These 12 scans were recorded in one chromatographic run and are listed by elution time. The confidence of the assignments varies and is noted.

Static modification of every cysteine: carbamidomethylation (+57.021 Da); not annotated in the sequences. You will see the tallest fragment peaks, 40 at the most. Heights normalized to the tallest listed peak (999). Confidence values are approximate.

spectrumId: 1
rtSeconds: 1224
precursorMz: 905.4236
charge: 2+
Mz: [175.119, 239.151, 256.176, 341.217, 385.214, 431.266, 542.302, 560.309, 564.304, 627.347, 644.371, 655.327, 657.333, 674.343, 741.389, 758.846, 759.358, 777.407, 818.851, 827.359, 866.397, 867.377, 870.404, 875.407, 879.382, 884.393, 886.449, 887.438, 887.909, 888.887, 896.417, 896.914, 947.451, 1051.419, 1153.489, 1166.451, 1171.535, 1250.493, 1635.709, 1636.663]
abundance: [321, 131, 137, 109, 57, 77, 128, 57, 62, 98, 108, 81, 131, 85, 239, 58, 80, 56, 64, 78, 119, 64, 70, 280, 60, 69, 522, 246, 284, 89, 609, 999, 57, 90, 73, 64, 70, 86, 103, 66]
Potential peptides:
  VRELENEVENEQKR + a calcium ion in place of two protons (+37.947 Da) (site open), very likely, 90%
Measured neutral mass: 1808.833 Da
Labelled peaks: 175.12 [y1] | 431.27 [y3] | 560.31 [y4] | 674.34 [y5] | 256.18 [b2] | 385.21 [b3] | 627.35 [b5] | 741.39 [b6] | 1635.71 [b13] | 542.30 [y4-H2O] | 657.33 [y5-NH3] | 1051.42 [y8-H2O] | 1166.45 [y9-NH3] | 239.15 [b2-NH3] | 896.42 [precursor-H2O(2+)] | 896.91 [precursor-NH3(2+)]

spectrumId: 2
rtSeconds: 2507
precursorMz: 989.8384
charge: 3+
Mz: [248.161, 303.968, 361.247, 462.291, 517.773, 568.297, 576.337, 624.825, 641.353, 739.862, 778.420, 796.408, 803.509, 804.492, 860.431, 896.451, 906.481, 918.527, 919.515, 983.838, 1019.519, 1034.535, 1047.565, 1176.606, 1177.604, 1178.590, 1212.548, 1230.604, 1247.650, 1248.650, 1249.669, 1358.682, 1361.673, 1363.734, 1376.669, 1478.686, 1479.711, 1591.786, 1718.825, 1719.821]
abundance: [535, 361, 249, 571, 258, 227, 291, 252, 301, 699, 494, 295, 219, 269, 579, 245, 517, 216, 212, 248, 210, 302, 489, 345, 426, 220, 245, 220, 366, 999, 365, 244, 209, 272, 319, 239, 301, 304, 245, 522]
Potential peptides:
  KALQEAHQQTLDDLQAEEDKVNTLTK isolated at M+1, toss-up, 60%
  KALQEAHQQTLDDLQ(+0.98)AEEDKVNTLTK, long shot, 30%
Measured neutral mass: 2966.493 Da (M+1 peak)
Labelled peaks (first sequence): 248.16 [y2] | 361.25 [y3] | 462.29 [y4] | 576.34 [y5] | 803.51 [y7] | 918.53 [y8] | 1047.57 [y9] | 1176.61 [y10] | 1247.65 [y11] | 1718.83 [y15] | 641.35 [b6] | 778.42 [b7] | 906.48 [b8] | 1034.54 [b9] | 517.77 [b9(2+)] | 568.30 [b10(2+)] | 1248.65 [b11] | 739.86 [b13(2+)] | 1591.79 [b14] | 796.41 [b14(2+)] | 860.43 [b15(2+)] | 1230.60 [y11-NH3] | 1358.68 [y12-NH3] | 983.84 [precursor-NH3(3+)] | 1177.60 [y10+i] | 1719.82 [y15+i]

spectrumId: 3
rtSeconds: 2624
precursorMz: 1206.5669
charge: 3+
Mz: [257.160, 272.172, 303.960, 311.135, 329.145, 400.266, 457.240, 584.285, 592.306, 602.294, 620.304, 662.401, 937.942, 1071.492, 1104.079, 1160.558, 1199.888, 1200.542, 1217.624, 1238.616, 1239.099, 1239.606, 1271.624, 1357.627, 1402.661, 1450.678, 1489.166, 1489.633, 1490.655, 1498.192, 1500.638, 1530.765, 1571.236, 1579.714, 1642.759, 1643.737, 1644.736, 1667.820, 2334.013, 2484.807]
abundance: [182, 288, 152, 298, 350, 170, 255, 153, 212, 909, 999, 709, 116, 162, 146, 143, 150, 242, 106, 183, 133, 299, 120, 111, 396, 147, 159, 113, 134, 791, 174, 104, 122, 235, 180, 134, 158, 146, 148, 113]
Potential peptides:
  EAQKYPNAELAWCQEEHKNQGYYDYVKPR isolated at M+3, very likely, 90%
Bonds covered: 11 of 28
Measured neutral mass: 3616.679 Da (M+3 peak)
Labelled peaks: 272.17 [y2] | 400.27 [y3] | 662.40 [y5] | 1160.56 [y9] | 1402.66 [y11] | 1530.77 [y12] | 1667.82 [y13] | 1200.54 [y18(2+)] | 1498.19 [y24(2+)] | 1579.71 [y25(2+)] | 329.15 [b3] | 457.24 [b4] | 620.30 [b5] | 1271.62 [y10-NH3] | 1489.17 [y24-H2O(2+)] | 311.14 [b3-H2O] | 602.29 [b5-H2O] | 592.31 [a5] | 1199.89 [precursor-NH3(3+)] | 257.16 [int. QK]

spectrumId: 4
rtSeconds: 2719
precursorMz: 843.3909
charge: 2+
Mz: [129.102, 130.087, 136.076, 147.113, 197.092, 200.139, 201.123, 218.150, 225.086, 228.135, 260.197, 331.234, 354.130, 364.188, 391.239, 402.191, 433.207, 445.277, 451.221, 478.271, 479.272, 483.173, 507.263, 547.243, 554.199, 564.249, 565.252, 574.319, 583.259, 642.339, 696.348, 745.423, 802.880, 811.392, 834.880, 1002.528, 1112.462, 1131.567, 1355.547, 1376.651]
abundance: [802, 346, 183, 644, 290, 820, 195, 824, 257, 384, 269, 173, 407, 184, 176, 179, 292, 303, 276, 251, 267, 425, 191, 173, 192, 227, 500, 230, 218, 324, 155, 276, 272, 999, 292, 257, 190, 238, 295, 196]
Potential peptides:
  NLTEEM(+15.99)AGLDENIAK plus a sodium ion in place of a proton (+21.982 Da), site not determined, toss-up, 40%
Measured neutral mass: 1684.767 Da
Labelled peaks: 147.11 [y1] | 218.15 [y2] | 331.23 [y3] | 445.28 [y4] | 574.32 [y5] | 228.14 [b2] | 1112.46 [b10] | 1355.55 [b12] | 129.10 [y1-H2O] | 130.09 [y1-NH3] | 201.12 [y2-NH3] | 200.14 [a2] | 811.39 [precursor-CH4SO(2+)] | 834.88 [precursor-NH3(2+)]

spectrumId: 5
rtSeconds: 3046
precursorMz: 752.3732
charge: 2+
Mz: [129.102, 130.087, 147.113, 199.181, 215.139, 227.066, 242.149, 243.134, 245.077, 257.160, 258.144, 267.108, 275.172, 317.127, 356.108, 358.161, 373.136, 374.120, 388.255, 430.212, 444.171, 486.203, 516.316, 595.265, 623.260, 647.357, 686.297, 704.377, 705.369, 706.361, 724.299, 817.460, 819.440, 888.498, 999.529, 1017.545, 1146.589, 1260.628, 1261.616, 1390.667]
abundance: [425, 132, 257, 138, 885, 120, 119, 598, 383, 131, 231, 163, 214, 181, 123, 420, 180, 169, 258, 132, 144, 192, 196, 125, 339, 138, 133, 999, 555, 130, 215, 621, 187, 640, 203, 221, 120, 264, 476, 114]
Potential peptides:
  IEDEQ(+0.98)ALGMQLQK, near certain, 99%
Bonds covered: 11 of 12
Measured neutral mass: 1502.732 Da
Labelled peaks: 147.11 [y1] | 275.17 [y2] | 388.26 [y3] | 516.32 [y4] | 647.36 [y5] | 704.38 [y6] | 817.46 [y7] | 888.50 [y8] | 1017.55 [y9] | 1146.59 [y10] | 1261.62 [y11] | 243.13 [b2] | 358.16 [b3] | 129.10 [y1-H2O] | 130.09 [y1-NH3] | 257.16 [y2-H2O] | 258.14 [y2-NH3] | 215.14 [a2] | 227.07 [int. ED-H2O] | 242.15 [int. QL] | 245.08 [int. ED] | 317.13 [int. GMQ] | 356.11 [int. EDE-H2O] | 374.12 [int. EDE] | 430.21 [int. LGMQ]

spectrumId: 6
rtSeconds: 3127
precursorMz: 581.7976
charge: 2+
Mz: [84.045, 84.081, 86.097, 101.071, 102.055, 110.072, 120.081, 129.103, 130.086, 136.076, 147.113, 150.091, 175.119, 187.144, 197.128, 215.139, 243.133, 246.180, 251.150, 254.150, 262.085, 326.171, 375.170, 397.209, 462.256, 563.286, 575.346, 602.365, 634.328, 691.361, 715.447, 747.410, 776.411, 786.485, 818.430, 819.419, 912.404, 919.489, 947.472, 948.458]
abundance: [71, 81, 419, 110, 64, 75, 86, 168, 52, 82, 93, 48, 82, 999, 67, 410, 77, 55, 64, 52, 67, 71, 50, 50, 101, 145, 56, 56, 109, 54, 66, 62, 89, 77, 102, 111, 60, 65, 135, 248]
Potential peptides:
  TLEDQ(+0.98)LSEVK, likely, 80%
  TLEDQLSEVK isolated at M+1, long shot, 20%
Measured neutral mass: 1161.581 Da
Labelled peaks (first sequence): 147.11 [y1] | 246.18 [y2] | 462.26 [y4] | 575.35 [y5] | 819.42 [y7] | 948.46 [y8] | 215.14 [b2] | 129.10 [y1-H2O] | 130.09 [y1-NH3] | 197.13 [b2-H2O] | 326.17 [b3-H2O] | 187.14 [a2] | 243.13 [int. LE] | 84.05 [imm. E-H2O] | 84.08 [imm. K-NH3] | 86.10 [imm. L/I] | 102.06 [imm. E]

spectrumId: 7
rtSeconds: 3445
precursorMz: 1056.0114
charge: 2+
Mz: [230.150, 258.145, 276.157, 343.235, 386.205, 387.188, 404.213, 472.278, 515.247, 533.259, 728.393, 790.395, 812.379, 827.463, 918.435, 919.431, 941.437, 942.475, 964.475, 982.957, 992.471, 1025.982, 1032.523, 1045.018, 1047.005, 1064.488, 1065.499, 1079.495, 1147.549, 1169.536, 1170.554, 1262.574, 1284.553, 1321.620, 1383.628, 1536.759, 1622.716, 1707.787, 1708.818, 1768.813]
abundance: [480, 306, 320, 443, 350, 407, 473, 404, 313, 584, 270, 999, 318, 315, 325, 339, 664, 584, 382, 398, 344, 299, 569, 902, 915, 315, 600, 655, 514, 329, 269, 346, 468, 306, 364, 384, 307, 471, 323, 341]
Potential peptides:
  TKLEQQVDDLEGSLEQEK with a sodium ion in place of a proton (+21.982 Da); the site is not settled, very likely, 90%
Measured neutral mass: 2110.008 Da
Labelled peaks: 276.16 [y2] | 404.21 [y3] | 533.26 [y4] | 790.40 [y7] | 919.43 [y8] | 1032.52 [y9] | 1169.54 [y10] | 1284.55 [y11] | 1383.63 [y12] | 941.44 [y16(2+)] | 230.15 [b2] | 343.24 [b3] | 472.28 [b4] | 728.39 [b6] | 827.46 [b7] | 942.48 [b8] | 1079.50 [b9] | 1321.62 [b11] | 1707.79 [b15] | 918.44 [b16(2+)] | 982.96 [b17(2+)] | 258.15 [y2-H2O] | 386.21 [y3-H2O] | 387.19 [y3-NH3] | 515.25 [y4-H2O] | 1622.72 [y14-NH3] | 1047.01 [precursor-H2O(2+)]

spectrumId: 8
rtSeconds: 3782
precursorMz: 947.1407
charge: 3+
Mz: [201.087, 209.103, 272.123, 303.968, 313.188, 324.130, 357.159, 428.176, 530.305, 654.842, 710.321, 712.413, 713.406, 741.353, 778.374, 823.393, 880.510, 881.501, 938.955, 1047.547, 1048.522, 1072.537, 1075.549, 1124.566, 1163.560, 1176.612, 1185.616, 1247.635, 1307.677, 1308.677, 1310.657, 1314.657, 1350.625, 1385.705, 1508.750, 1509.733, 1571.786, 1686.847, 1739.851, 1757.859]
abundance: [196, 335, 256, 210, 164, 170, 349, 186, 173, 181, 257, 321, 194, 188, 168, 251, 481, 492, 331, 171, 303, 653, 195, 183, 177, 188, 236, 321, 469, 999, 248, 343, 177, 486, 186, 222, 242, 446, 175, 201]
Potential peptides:
  ALQEAHQQTLDDLQAEEDKVNTLTK isolated at M+1, likely, 70%
  ALQEAHQQTLDDLQ(+0.98)AEEDKVNTLTK, long shot, 5%
Measured neutral mass: 2838.400 Da (M+1 peak)
Labelled peaks (first sequence): 1047.55 [y9] | 1176.61 [y10] | 1247.64 [y11] | 1163.56 [y20(2+)] | 313.19 [b3] | 778.37 [b7] | 1350.63 [b12] | 823.39 [b15-NH3(2+)]

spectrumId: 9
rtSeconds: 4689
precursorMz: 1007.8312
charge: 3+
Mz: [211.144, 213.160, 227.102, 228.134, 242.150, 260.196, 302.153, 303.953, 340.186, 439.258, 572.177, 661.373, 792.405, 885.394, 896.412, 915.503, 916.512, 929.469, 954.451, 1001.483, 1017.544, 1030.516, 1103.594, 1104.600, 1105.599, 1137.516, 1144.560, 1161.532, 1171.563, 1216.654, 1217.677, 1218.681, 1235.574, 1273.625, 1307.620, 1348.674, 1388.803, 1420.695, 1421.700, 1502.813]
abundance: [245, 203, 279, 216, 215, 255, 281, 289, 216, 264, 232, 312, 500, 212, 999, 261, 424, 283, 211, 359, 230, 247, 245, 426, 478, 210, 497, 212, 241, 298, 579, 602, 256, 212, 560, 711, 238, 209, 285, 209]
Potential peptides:
  QGCNEILRPDMLTALYNTHMWSQIK isolated at M+2, very likely, 85%
Bonds covered: 8 of 24
Measured neutral mass: 3020.472 Da (M+2 peak)
Labelled peaks: 260.20 [y2] | 661.37 [y5] | 792.41 [y6] | 929.47 [y7] | 1030.52 [y8] | 1144.56 [y9] | 1307.62 [y10] | 1420.70 [y11] | 572.18 [b5-NH3] | 954.45 [b8-NH3] | 1001.48 [precursor-NH3(3+)] | 1421.70 [y11+i]

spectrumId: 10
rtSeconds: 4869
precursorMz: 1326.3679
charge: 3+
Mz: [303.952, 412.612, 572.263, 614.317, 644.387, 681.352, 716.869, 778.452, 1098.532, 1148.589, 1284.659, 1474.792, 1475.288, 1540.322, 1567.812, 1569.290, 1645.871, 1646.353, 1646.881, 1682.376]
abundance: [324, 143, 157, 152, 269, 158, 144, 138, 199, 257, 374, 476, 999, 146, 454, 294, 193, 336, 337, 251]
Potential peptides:
  ISAINDAGVGEPAVIPNVEIVEKEVAPDFELDAELRR isolated at M+2, toss-up, 60%
Measured neutral mass: 3976.082 Da (M+2 peak)
Labelled peaks: 644.39 [y5] | 1148.59 [y9] | 1284.66 [y22(2+)] | 1474.79 [y26(2+)] | 1567.81 [y28(2+)] | 1645.87 [y30(2+)] | 614.32 [b6] | 1475.29 [y26(2+)+i]

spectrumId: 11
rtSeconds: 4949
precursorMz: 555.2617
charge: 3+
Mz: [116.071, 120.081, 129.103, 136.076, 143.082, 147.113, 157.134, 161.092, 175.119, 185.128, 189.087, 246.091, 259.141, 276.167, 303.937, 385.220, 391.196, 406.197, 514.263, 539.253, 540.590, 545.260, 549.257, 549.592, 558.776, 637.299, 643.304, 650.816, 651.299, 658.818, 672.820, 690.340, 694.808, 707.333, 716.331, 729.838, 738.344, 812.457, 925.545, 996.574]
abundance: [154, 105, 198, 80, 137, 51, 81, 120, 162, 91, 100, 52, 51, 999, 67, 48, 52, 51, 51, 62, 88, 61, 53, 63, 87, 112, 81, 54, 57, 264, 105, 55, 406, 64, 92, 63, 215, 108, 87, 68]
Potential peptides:
  STMINYLLGLEDTR and a calcium ion in place of two protons (+37.947 Da), position not fixed by the fragments, toss-up, 40%
Measured neutral mass: 1662.763 Da
Labelled peaks: 175.12 [y1] | 276.17 [y2] | 391.20 [y3] | 672.82 [y11(2+)] | 738.34 [y12(2+)] | 189.09 [b2] | 259.14 [y2-NH3] | 729.84 [y12-NH3(2+)] | 161.09 [a2] | 549.26 [precursor-H2O(3+)] | 549.59 [precursor-NH3(3+)] | 136.08 [imm. Y]

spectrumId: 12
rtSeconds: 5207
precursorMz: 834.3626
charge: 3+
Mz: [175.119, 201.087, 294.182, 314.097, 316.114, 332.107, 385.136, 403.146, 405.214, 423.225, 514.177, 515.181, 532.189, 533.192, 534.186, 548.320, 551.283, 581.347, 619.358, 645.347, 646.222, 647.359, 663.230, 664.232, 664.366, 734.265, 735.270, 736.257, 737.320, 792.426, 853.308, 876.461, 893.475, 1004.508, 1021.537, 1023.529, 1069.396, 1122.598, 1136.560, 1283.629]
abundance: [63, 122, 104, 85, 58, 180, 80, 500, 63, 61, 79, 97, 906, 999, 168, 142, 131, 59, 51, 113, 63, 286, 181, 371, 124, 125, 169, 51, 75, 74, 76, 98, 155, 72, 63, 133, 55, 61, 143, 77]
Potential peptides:
  AGAEGS(+79.97)SNVFSMFDQTQIQEFK, toss-up, 40%
  AGAEGSS(+79.97)NVFSMFDQTQIQEFK, toss-up, 40%
Measured neutral mass: 2500.066 Da
Labelled peaks (first sequence): 294.18 [y2] | 423.23 [y3] | 551.28 [y4] | 664.37 [y5] | 792.43 [y6] | 893.48 [y7] | 1021.54 [y8] | 1136.56 [y9] | 1283.63 [y10] | 853.31 [b9] | 405.21 [y3-H2O] | 1004.51 [y8-NH3] | 1069.40 [b11-H2O]

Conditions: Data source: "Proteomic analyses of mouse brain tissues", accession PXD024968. Derived from Mus musculus. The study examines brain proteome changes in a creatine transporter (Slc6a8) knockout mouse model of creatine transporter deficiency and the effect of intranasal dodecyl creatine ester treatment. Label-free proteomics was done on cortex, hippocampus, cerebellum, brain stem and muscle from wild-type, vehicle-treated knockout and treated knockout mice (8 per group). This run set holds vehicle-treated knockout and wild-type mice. Digestion of the proteins employed trypsin. Run on Q Exactive HF, fragmented with HCD.